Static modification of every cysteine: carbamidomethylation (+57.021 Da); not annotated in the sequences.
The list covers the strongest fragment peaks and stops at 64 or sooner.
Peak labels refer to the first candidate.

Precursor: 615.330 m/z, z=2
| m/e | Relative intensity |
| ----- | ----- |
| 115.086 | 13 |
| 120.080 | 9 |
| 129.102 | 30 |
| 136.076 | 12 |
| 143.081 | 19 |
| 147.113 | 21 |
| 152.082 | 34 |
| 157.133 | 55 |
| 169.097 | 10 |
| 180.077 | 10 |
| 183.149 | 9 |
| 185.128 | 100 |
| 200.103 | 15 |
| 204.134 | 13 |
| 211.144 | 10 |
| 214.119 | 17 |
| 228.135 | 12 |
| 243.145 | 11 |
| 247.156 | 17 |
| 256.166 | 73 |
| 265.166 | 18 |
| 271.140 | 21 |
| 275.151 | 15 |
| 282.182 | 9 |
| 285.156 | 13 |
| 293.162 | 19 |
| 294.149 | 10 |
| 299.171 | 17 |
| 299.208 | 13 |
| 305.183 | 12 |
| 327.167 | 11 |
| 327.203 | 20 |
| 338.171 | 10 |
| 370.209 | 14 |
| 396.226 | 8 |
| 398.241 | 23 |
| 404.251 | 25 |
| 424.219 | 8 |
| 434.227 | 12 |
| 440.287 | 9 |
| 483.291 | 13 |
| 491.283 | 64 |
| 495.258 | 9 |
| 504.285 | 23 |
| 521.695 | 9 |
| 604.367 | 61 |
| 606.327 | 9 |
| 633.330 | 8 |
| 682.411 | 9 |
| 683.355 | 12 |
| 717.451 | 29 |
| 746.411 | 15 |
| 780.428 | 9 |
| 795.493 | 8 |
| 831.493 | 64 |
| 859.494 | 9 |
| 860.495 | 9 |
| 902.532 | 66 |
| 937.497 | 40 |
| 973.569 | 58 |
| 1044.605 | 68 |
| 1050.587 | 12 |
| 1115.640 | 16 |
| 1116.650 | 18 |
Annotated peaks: y1 = 147.113; y2 = 204.134; y3 = 305.183; y4 = 434.227; y8 = 937.497; y9 = 1050.587; b1 = 180.077; b2 = 293.162; b5 = 683.355; y1-H2O = 129.102; b2-H2O = 275.151; a1 = 152.082; a2 = 265.166; p-H2O^2+ = 606.327; imm(Y) = 136.076
Proposed sequence: [+42.0106]-HIYNLIETGK
How sure: moderate, 70%

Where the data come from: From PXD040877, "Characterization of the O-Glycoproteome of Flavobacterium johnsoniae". Sample: Flavobacterium johnsoniae UW101. Sample conditions: strain: UW101; extract: SDS-PAGE gel bands, trypsin digest. The digest was prepared with trypsin. MS/MS acquired on Orbitrap Fusion Lumos.